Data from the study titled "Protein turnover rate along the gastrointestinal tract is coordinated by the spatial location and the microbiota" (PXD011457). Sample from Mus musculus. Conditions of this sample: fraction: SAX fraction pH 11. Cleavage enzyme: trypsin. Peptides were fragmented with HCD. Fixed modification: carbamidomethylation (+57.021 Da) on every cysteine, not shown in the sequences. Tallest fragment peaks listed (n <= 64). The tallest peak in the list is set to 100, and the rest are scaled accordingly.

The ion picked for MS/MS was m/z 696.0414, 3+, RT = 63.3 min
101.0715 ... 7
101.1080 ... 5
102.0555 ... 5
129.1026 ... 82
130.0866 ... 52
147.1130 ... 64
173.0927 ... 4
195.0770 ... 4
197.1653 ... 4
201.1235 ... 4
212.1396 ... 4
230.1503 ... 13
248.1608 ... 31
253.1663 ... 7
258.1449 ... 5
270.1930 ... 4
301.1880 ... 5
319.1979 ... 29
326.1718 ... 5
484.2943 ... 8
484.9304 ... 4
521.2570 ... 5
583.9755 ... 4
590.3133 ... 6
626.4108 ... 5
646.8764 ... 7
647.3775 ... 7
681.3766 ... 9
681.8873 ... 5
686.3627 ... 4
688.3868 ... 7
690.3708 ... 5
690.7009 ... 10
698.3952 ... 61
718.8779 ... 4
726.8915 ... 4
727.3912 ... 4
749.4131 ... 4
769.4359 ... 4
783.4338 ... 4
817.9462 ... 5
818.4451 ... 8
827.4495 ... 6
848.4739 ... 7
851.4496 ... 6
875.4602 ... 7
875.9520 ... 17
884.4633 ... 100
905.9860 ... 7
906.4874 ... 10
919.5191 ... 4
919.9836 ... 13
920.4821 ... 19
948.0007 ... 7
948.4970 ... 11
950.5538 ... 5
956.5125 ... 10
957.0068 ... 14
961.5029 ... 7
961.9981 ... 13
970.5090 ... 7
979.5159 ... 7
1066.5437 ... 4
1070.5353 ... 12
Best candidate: KLQGRDLRPVECLSDATK
ID confidence: near certain
Modifications: only the fixed ones
Formula: C87H152N28O29S
Monoisotopic mass: 2085.1001 Da
Mass error: +1.1 ppm
Matched intensity: 78%
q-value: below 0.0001
Measured neutral mass: 2085.102 Da
Residues the ladder does not order: L2-D6, L7-R8, P9-E11, S14-D15
Marked peaks: 101.0715 is Q immonium, 101.1080 is a1, 102.0555 is E immonium, 129.1026 is y1-H2O, 130.0866 is y1-NH3, 147.1130 is y1, 173.0927 is int AT, 201.1235 is int LS, 230.1503 is y2-H2O, 248.1608 is y2, 270.1930 is int LR, 301.1880 is y3-H2O, 319.1979 is y3, 326.1718 is int PVE, 484.2943 is b8 2+, 521.2570 is y5, 646.8764 is b11 2+, 647.3775 is b11 2+ 13C, 690.3708 is precursor-NH3 3+, 690.7009 is precursor-NH3 3+ 13C, 698.3952 is b6, 726.8915 is b12 2+, 727.3912 is b12 2+ 13C, 783.4338 is b13 2+, 817.9462 is b14-H2O 2+, 818.4451 is b14-H2O 2+ 13C, 875.4602 is b15-H2O 2+, 875.9520 is b15-NH3 2+, 884.4633 is b15 2+, 919.9836 is b16 2+, 920.4821 is b16 2+ 13C, 950.5538 is b8-NH3, 961.5029 is b17-H2O 2+, 961.9981 is b17-NH3 2+, 970.5090 is b17 2+, 979.5159 is y17 2+